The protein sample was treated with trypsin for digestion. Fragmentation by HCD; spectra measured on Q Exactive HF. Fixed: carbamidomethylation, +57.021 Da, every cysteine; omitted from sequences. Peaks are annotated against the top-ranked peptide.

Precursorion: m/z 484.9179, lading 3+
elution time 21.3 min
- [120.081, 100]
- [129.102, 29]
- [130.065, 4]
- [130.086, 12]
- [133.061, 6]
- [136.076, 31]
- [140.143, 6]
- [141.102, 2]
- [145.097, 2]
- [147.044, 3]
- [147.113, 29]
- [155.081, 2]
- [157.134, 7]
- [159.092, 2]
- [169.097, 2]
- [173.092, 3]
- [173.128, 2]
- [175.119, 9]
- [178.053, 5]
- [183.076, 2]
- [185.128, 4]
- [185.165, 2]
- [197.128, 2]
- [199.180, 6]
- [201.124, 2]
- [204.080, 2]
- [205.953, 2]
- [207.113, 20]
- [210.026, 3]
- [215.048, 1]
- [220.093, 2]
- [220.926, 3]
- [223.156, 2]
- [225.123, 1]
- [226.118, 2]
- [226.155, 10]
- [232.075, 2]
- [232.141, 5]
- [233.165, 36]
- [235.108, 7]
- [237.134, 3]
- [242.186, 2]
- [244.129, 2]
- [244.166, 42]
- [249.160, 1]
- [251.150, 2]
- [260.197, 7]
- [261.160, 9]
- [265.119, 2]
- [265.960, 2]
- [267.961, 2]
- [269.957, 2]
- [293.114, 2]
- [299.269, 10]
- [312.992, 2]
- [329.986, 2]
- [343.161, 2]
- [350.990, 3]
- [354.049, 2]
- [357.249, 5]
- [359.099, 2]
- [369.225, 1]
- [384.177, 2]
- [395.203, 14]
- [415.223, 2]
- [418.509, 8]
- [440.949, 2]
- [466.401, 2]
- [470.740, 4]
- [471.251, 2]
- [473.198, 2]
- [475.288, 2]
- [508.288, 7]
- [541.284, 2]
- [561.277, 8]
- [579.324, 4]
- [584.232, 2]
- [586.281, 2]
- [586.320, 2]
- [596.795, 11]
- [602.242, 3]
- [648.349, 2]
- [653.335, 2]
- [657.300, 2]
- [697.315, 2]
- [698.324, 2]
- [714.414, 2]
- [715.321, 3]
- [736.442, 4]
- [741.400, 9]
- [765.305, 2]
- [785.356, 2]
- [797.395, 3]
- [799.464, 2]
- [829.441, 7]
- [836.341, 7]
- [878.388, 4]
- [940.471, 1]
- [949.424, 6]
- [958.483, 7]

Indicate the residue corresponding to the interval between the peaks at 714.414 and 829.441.
Between the peaks lies a gap of 115.027, matching aspartate (D), for which the residue mass is 115.027.

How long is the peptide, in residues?
The peptide has 12 residues.

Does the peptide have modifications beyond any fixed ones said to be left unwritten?
No, none to report.

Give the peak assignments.
| m/z | ion |
|---|---|
| 120.081 | imm F |
| 129.102 | y1-H2O |
| 130.086 | y1-NH3 |
| 136.076 | imm Y |
| 147.113 | y1 |
| 157.134 | internal LA-CO |
| 185.128 | internal LA |
| 207.113 | internal AY-CO |
| 226.155 | y2-H2O |
| 233.165 | a2 |
| 235.108 | internal AY |
| 244.129 | internal DK |
| 244.166 | y2 |
| 261.160 | b2 |
| 265.119 | internal YE-CO |
| 293.114 | internal YE |
| 343.161 | internal NDI |
| 357.249 | y3 |
| 415.223 | y7++ |
| 470.740 | y8-H2O++ |
| 473.198 | internal DKND |
| 561.277 | y9++ |
| 586.320 | y5 |
| 596.795 | y10++ |
| 653.335 | y11++ |
| 714.414 | y6 |
| 829.441 | y7 |
| 940.471 | y8-H2O |
| 958.483 | y8 |

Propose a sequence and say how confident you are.
FLAYEDKNDIPK
Estimated confidence: 99%

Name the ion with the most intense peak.
The ion imm F accounts for m/z 120.081: the immonium ion of phenylalanine.